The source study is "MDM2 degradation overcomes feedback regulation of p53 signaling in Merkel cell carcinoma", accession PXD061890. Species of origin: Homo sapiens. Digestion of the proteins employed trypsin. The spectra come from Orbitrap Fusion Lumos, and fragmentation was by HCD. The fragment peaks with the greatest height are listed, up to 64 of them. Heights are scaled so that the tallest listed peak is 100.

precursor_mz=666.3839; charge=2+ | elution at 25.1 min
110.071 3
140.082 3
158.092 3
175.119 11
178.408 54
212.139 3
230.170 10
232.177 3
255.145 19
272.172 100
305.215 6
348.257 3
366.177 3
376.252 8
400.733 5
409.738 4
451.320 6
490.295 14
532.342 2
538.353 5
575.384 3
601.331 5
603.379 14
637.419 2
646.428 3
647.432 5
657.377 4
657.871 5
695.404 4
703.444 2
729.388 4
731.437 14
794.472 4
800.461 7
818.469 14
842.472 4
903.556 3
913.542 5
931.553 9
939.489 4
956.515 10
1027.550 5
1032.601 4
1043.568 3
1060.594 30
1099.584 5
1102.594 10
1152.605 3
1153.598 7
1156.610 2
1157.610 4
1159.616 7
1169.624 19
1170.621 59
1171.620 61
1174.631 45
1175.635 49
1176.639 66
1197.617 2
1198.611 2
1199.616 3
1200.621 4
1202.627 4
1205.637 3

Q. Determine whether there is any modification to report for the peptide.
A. Yes, namely a TMTpro tag on the N-terminus.

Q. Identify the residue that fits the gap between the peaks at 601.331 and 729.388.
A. Gap of 128.057 observed, consistent with residue mass 128.059 for glutamine (Q).

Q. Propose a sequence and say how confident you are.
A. (tmtpro)-ANIQSLEPR
Match confidence: firm, 99%

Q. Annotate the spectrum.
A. y1-NH3 = 158.092; y1 = 175.119; y2-NH3 = 255.145; y2 = 272.172; cleaved tag = 305.215; a1 = 348.257; b1 = 376.252; b2 = 490.295; a3 = 575.384; y5 = 601.331; b3 = 603.379; precursor-H2O 2+ = 657.377; precursor-NH3 2+ = 657.871; a4 = 703.444; y6 = 729.388; b4 = 731.437; b5-H2O = 800.461; b5 = 818.469; y7 = 842.472; a6 = 903.556; b6-H2O = 913.542; b6 = 931.553; y8-NH3 = 939.489; y8 = 956.515; a7 = 1032.601; b7-NH3 = 1043.568; b7 = 1060.594

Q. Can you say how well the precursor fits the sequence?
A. A theoretical m/z of 666.3838 puts the error at +0.2 ppm.

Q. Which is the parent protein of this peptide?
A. NHS-like protein 1 (NHSL1, Q5SYE7), residues 336 to 344.